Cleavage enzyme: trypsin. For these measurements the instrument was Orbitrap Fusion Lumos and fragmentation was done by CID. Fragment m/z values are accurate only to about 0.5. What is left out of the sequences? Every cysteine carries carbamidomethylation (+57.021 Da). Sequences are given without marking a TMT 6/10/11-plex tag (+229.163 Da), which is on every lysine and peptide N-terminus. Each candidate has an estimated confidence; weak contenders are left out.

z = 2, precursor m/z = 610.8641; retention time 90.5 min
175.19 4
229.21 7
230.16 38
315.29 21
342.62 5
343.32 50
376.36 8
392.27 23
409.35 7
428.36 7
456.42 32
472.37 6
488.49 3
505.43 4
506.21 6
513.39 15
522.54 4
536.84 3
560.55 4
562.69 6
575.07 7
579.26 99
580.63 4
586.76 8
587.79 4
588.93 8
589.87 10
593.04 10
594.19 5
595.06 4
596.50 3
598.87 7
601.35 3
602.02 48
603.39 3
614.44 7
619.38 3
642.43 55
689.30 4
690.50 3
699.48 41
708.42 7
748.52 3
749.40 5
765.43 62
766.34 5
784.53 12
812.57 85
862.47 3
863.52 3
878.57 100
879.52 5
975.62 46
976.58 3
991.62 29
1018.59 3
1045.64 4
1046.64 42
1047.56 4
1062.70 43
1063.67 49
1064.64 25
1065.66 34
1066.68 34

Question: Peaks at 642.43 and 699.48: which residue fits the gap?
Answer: Observed difference: 57.05. Matching residue: glycine (G). Residue mass: 57.02.

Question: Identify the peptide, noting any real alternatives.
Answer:
1. LLGEGIYAR (99%)

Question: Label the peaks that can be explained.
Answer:
- y1, 175.19
- y2-NH3, 229.21
- a1, 315.29
- b1, 343.32
- y3-NH3, 392.27
- y3, 409.35
- a2, 428.36
- b2, 456.42
- y4-NH3, 505.43
- b3, 513.39
- y5, 579.26
- precursor-H2O^2, 602.02
- a4, 614.44
- b4, 642.43
- b5, 699.48
- y6, 708.42
- y7, 765.43
- y7+i, 766.34
- a6, 784.53
- b6, 812.57
- y8, 878.57
- y8+i, 879.52
- b7, 975.62
- b7+i, 976.58
- b8, 1046.64
- b8+i, 1047.56

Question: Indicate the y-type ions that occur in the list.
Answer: y1, y3, y5, y6, y7 and y8.